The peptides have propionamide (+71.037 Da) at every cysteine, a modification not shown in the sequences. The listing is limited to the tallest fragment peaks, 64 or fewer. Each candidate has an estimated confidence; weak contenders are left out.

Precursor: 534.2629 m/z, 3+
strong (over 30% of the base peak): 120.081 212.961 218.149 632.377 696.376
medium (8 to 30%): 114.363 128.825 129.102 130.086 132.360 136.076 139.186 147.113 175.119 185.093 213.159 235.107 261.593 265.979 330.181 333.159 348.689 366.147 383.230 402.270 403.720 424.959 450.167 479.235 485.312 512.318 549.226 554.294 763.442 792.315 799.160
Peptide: TSM(ox)NVNEIFM(ox)AIAK (confidence 0.99)
PTMs: oxidation on M3 and oxidation on M10
Molecular formula: C68H113N17O23S2
Calculated mass: 1599.7637 Da
Precursor error: +2.0 ppm
Matched intensity: 53%
Bond coverage: 7 of 13
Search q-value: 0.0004
Order not fixed by the main ion series: T1-N4, N6-E7, F9-M10, A11-I12
Marked peaks:
147.113  y_1
218.149  y_2
402.270  y_4
696.376  y_6
348.689  y_6^2
450.167  b_4
549.226  b_5
792.315  b_7
129.102  y_1-H2O
130.086  y_1-NH3
632.377  y_6-CH4SO
366.147  FM(ox)A internal
120.081  imm. F

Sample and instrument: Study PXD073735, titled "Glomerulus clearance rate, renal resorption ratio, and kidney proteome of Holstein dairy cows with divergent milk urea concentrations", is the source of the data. In terms of species, the sample is from Bos taurus. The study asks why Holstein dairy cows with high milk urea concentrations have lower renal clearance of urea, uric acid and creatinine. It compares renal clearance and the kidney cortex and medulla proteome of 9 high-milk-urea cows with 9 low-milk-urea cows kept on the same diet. Recorded for this sample: strain: German Holstein; material: kidney cortex and medulla; medium: total mixed ration, 15% crude protein. Enzyme used for proteolysis: trypsin. Acquisition was done on Q Exactive HF.